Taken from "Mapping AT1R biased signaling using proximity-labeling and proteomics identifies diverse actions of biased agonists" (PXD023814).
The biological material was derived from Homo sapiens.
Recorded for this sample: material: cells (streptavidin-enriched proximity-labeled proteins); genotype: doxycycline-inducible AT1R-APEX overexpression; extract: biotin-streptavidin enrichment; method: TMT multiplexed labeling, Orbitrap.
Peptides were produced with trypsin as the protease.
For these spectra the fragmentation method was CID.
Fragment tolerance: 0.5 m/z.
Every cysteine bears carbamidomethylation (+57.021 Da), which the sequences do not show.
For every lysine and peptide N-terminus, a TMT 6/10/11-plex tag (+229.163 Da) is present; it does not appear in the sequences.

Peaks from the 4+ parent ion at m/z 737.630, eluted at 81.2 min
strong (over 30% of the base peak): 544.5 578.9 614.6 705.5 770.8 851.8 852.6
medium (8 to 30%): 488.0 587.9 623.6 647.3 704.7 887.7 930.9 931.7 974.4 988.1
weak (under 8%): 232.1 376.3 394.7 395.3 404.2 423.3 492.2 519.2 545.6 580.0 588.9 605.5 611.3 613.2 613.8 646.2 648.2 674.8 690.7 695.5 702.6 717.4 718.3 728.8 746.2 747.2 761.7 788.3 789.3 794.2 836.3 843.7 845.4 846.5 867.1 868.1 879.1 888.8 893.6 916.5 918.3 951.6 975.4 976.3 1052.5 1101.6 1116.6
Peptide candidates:
1. DFPGAAGEISAYGPGLVSIAVVQDGDGR, probability 99%
Elemental formula: C127[13C]4H204N33[15N]O43 | Protein match: Band 4.1-like protein 2 (EPB41L2, O43491) | Measured neutral mass: 2946.491 Da
Peak labels:
y16++	770.8
y17++	851.8
b9++	544.5
b12++	704.7
b8++	488.0
y18++	887.7
b11++	623.6
y19++	930.9
b10++	587.9
b8	974.4
y6	647.3
b6	788.3
b8 13C	975.4
y5	519.2
b5	717.4
y7	746.2
y4	404.2
y7 13C	747.2
b6 13C	789.3
b16++	867.1
y6 13C	648.2
b4	646.2
b2	492.2
y2	232.1
b21++	1101.6
b5 13C	718.3